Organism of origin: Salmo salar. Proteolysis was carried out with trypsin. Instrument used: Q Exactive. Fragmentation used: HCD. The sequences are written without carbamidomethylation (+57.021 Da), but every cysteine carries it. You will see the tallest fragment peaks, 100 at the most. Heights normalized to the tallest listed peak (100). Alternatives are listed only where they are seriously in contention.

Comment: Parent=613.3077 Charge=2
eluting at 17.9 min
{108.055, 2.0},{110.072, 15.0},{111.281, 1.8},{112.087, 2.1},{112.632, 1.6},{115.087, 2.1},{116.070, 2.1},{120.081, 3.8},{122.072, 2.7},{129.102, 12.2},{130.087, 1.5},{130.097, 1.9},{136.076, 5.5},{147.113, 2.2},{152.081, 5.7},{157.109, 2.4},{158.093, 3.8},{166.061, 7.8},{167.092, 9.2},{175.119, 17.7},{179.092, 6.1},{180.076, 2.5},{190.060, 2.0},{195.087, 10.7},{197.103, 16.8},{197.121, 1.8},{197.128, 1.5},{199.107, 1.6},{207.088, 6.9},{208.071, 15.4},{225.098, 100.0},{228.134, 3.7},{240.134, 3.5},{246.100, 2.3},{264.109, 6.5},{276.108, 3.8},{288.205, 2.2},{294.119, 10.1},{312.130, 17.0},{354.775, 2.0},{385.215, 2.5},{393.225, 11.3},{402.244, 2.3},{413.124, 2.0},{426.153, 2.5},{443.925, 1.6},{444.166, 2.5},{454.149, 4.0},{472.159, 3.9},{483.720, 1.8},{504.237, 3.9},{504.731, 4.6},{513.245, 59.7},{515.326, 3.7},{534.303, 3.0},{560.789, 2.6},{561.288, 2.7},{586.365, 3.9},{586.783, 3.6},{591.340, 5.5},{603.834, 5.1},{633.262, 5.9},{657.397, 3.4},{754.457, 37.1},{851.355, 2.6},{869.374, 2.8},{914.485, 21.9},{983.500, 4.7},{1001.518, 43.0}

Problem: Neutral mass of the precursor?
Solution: Mass (neutral) 1224.601 Da, computed as (m/z − 1.00728) × 2.

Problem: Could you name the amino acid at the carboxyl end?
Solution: Arginine (R)

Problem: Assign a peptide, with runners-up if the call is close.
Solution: SHSCPAALNIR [0.99]

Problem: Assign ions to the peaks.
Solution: 175.119 (y1); 288.205 (y2); 402.244 (y3); 515.326 (y4); 586.365 (y5); 657.397 (y6); 754.457 (y7); 914.485 (y8); 1001.518 (y9); 225.098 (b2); 312.130 (b3); 472.159 (b4); 157.109 (y1-H2O); 158.093 (y1-NH3); 385.215 (y3-NH3); 983.500 (y9-H2O); 560.789 (y10-H2O++); 207.088 (b2-H2O); 294.119 (b3-H2O); 454.149 (b4-H2O); 276.108 (b5-H2O++); 197.103 (a2); 444.166 (a4); 228.134 (internal-LN); 240.134 (internal-PAA); 110.072 (immonium H); 112.087 (immonium R-NH3); 561.288 (y10-H2O++ isotope)

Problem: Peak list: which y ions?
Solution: y1, y2, y3, y4, y5, y6, y7, y8 and y9.

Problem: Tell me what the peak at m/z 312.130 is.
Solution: Ion b3 is the peak at m/z 312.130: the first 3 residues (SHS), charge 1+.

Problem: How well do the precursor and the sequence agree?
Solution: The calculated m/z comes out at 613.3089, for an error of -2.0 ppm.